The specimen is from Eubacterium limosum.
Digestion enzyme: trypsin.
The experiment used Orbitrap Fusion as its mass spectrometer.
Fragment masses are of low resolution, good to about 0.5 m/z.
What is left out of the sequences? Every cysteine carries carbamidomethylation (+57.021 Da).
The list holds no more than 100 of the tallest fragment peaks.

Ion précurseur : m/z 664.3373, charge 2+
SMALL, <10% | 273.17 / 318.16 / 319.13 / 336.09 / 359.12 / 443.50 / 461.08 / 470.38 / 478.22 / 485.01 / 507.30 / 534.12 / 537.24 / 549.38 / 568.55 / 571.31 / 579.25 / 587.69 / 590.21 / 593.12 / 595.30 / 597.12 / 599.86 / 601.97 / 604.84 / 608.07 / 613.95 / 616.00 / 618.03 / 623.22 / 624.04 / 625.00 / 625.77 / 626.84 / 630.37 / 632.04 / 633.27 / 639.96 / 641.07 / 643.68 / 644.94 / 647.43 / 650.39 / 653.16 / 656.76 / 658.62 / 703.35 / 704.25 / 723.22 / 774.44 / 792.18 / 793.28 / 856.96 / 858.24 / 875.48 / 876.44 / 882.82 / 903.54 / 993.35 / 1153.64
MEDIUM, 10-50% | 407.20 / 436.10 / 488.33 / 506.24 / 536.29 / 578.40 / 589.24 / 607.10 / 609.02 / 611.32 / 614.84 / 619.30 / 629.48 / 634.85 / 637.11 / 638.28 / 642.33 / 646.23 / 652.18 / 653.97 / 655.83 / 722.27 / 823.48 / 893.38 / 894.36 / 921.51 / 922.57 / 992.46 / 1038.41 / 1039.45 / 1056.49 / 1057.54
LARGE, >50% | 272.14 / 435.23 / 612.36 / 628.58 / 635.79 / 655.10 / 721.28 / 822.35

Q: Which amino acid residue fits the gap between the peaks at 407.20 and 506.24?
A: A difference of 99.04 is observed; it matches valine (V), residue mass 99.07.

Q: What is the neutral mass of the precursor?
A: Evaluating 2 × (m/z − 1.00728) gives 1326.660 Da.

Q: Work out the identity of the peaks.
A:
- y2, 272.14
- b3-H2O, 318.16
- b3, 336.09
- b4, 407.20
- y3, 435.23
- y3 isotope, 436.10
- a5, 478.22
- b5, 506.24
- b5 isotope, 507.30
- y4, 536.29
- y4 isotope, 537.24
- y10 2+, 578.40
- b6-H2O, 589.24
- b6-H2O isotope, 590.21
- precursor-H2O 2+, 655.10
- y6-H2O, 703.35
- y6, 721.28
- y6 isotope, 722.27
- b8-H2O, 774.44
- y7, 822.35
- y7 isotope, 823.48
- b9-H2O, 875.48
- b9, 893.38
- b9 isotope, 894.36
- y8-H2O, 903.54
- y8, 921.51
- y8 isotope, 922.57
- y9, 992.46
- y9 isotope, 993.35
- b10-H2O, 1038.41
- b10, 1056.49
- b10 isotope, 1057.54
- b11, 1153.64

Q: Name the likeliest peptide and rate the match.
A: ATYAVTGQTYPR (confidence 0.99)

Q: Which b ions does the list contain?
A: b3, b4, b5, b9, b10 and b11.

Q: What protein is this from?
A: Adenylosuccinate lyase (purB, A0AAC9QVI5), residues 226 to 237.

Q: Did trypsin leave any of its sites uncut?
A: No.